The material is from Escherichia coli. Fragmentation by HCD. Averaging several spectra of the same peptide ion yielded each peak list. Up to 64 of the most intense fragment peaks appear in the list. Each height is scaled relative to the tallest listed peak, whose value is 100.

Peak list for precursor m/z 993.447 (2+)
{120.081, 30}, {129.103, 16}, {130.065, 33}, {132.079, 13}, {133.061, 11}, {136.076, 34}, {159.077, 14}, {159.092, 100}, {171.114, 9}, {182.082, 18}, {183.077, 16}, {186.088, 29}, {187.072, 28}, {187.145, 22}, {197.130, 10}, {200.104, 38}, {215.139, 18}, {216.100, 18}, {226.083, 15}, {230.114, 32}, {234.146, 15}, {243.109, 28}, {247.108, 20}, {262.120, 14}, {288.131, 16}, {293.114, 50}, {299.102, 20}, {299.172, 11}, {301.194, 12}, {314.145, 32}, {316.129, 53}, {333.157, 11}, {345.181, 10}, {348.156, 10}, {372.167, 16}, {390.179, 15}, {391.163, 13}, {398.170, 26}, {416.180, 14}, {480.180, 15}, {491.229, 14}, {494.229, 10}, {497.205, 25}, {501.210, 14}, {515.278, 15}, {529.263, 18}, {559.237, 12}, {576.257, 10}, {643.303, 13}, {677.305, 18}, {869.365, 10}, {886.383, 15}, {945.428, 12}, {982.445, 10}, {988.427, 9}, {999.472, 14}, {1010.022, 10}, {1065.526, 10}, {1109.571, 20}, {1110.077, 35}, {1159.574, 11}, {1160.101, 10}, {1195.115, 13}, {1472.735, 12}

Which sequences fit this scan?
GETQINDQLTGFGQWEY
Reliability: very strong

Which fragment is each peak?
182.082	y(1)
497.205	y(3)
187.072	b(2)
416.180	b(4)
529.263	b(5)
643.303	b(6)
886.383	b(8)
999.472	b(9)
293.114	y(2)-H2O
398.170	b(4)-H2O
869.365	b(8)-NH3
982.445	b(9)-NH3
159.077	a(2)
262.120	internal-GFG
333.157	internal-FGQ
372.167	internal-GQW
390.179	internal-GFGQ
501.210	internal-GQWE
120.081	immonium F
136.076	immonium Y
159.092	immonium W